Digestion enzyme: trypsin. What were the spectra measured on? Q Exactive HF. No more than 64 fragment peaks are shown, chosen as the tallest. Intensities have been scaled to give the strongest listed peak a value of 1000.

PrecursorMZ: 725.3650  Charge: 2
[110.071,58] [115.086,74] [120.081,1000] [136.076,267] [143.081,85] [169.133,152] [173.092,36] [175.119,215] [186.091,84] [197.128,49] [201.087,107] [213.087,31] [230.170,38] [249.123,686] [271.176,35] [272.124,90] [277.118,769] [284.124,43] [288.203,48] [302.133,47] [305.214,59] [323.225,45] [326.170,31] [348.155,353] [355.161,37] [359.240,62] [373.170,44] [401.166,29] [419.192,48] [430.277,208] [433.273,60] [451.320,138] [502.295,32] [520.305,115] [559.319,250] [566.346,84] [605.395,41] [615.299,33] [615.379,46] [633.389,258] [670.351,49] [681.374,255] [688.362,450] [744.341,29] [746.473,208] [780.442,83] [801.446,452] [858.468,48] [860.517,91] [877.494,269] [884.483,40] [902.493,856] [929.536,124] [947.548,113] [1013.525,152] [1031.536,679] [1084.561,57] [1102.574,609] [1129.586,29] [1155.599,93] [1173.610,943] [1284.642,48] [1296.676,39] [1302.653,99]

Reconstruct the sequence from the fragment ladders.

The neutral mass is 1448.715 Da for the 2+ precursor at m/z 725.3650.

y series, read from the C-terminus, beginning at water plus a proton (19.018):
y1 175.119: +156.101 = R
y2 288.203: +113.084 = L/I
y3 359.240: +71.037 = A
y4 430.277: +71.037 = A
y5 559.319: +129.042 = E
y6 688.362: +129.043 = E
y7 801.446: +113.084 = L/I
y8 902.493: +101.047 = T
y9 1031.536: +129.043 = E
y10 1102.574: +71.038 = A
y11 1173.610: +71.036 = A
y12 1302.653: +129.043 = E
Mass difference, last y ion to MH+: 147.07 = F

b fragments, read from the N-terminus, starting with one proton (1.007):
b2 277.118: +276.111 = possibly E + F
b3 348.155: +71.037 = A
b4 419.192: +71.037 = A

The assignment is FEAAETLEEAALR, and calculation gives its mass as 1448.715 Da. The steps do not tell L from I, so the letters chosen there are not shown by the ladders.

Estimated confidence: firm
Assignments: int AA-CO (115.086); F immonium (120.081); int AA (143.081); int EA-CO (173.092); y1 (175.119); int EA (201.087); a2 (249.123); y2-NH3 (271.176); int EAA (272.124); b2 (277.118); int AET-H2O (284.124); y2 (288.203); int AET (302.133); b3 (348.155); y3 (359.240); int AAET (373.170); int EAAE (401.166); b4 (419.192); y4 (430.277); y5 (559.319); y6-H2O (670.351); y6 (688.362); y7 (801.446); y8-H2O (884.483); y8 (902.493); y9-H2O (1013.525); y9 (1031.536); y10-H2O (1084.561); y10 (1102.574); y11-H2O (1155.599); y11 (1173.610); y12-H2O (1284.642); y12 (1302.653)